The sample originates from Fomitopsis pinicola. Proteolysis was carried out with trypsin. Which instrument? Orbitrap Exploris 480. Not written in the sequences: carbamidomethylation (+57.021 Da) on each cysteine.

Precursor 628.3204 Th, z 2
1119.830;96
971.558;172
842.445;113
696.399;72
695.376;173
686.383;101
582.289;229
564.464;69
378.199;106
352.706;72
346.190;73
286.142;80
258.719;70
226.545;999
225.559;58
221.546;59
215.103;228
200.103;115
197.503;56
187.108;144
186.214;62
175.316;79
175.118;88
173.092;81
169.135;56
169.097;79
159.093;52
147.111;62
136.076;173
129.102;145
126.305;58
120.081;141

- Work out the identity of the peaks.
  imm. F at 120.081 | y1-H2O at 129.102 | y1 at 147.111 | a2 at 187.108 | b2 at 215.103 | b3 at 286.142 | y4 at 378.199 | y6 at 582.289 | y7 at 695.376 | y8 at 842.445

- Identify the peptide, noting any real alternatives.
  1. VDAQFLGFSSGK [confident]